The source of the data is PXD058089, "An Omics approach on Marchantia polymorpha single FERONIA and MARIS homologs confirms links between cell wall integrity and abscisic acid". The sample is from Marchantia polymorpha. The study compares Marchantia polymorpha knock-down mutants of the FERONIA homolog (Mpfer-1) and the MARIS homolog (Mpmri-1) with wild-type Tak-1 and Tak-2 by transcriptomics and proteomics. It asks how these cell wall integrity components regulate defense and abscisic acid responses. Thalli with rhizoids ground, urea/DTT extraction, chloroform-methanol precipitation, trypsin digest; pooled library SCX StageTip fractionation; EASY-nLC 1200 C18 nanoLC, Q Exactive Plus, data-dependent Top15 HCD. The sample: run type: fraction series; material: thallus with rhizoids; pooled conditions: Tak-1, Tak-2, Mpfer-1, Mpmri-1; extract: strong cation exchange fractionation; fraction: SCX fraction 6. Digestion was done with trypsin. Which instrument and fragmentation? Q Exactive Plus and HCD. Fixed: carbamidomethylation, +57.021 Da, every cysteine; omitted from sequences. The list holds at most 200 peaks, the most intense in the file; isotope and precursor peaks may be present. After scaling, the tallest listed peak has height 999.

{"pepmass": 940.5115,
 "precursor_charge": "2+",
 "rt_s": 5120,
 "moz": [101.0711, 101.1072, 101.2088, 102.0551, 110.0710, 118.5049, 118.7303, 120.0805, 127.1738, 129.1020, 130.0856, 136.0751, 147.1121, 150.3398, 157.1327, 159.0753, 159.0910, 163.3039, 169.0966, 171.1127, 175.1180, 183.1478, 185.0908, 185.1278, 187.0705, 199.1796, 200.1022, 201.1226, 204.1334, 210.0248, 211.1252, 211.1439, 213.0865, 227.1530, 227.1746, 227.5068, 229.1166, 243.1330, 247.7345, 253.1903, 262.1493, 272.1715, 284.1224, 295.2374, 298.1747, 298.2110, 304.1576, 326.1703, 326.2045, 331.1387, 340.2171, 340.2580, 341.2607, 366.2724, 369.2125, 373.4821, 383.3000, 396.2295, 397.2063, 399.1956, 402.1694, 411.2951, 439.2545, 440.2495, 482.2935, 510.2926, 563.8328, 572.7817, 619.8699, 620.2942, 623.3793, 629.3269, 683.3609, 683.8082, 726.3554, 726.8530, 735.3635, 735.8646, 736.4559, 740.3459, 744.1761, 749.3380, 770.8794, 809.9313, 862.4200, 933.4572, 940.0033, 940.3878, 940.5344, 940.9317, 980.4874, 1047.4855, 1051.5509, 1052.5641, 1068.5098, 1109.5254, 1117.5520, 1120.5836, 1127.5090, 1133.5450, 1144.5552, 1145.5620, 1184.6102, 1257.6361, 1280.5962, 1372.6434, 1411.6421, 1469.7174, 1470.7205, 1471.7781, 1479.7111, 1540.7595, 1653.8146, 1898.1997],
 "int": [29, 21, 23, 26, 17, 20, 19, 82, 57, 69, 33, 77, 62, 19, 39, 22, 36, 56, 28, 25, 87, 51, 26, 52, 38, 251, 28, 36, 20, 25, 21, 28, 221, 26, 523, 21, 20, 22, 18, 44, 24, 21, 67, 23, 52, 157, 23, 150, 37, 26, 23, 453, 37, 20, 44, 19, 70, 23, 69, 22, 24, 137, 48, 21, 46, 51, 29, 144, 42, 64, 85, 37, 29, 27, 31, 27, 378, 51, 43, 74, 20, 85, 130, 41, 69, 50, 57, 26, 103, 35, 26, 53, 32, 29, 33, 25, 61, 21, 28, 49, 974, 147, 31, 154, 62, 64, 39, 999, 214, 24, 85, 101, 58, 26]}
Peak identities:
m/z 102.0551: E immonium
m/z 157.1327: int(LA-28)
m/z 159.0753: int(GT)
m/z 169.0966: int(AP)
m/z 175.1180: y1
m/z 183.1478: int(IP-28)
m/z 185.0908: int(PD-28)
m/z 185.1278: int(LA)
m/z 187.0705: int(EG)
m/z 199.1796: a2
m/z 201.1226: int(DI-28)
m/z 211.1439: int(IP)
m/z 213.0865: int(PD)
m/z 227.1746: b2
m/z 229.1166: int(DI)
m/z 243.1330: int(IE)
m/z 284.1224: int(APD)
m/z 298.2110: int(ILA)
m/z 304.1576: y2
m/z 326.1703: int(PDI)
m/z 340.2580: b3
m/z 341.2607: b3 isotope
m/z 383.3000: a4
m/z 397.2063: int(LAPD)
m/z 411.2951: b4
m/z 572.7817: y11^2+
m/z 620.2942: y6
m/z 623.3793: b6
m/z 629.3269: y12^2+
m/z 726.3554: y14-18^2+
m/z 726.8530: y14-18^2+ isotope
m/z 735.3635: y14^2+
m/z 735.8646: y14^2+ isotope
m/z 736.4559: b7
m/z 749.3380: y7
m/z 770.8794: y15^2+
m/z 862.4200: y8
m/z 933.4572: y9
m/z 1144.5552: y11
m/z 1145.5620: y11 isotope
m/z 1257.6361: y12
m/z 1469.7174: y14
m/z 1470.7205: y14 isotope
m/z 1540.7595: y15
Matches:
1. LILAPDIPNAIEGTSAER (99%)
PTMs: none | Calculated mass: 1879.0051 Da | Precursor error: +1.8 ppm | Intensity explained: 71% | Backbone bonds with an ion: 11 of 17 | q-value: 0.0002 | Measured neutral mass: 1879.008 Da | Order not fixed by the main ion series: P5-D6, P8-N9, G13-A16